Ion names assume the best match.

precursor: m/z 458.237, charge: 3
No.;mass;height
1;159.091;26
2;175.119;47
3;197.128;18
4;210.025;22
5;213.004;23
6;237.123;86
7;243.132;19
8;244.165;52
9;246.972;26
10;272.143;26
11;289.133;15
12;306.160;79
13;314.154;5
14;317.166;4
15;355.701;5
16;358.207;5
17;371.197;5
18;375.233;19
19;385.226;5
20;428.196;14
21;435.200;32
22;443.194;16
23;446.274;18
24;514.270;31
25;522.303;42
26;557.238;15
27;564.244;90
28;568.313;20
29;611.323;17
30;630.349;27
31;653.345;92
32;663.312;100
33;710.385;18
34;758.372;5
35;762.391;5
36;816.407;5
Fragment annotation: 175.119: y1; 306.160: y2; 435.200: y3; 564.244: y4; 663.312: y5; 762.391: y6; 385.226: b3; 514.270: b4; 611.323: b5; 710.385: b6; 355.701: b6++; 289.133: y2-NH3; 197.128: int(PV)
Top candidate: [+26.0157]-VKMEPVVEEMR (0.85)
Taxon: Salmo salar

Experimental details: Species sampled: Salmo salar. Recorded for this sample: material: blood plasma. The proteins had been digested by trypsin. The measurements were made on Q Exactive.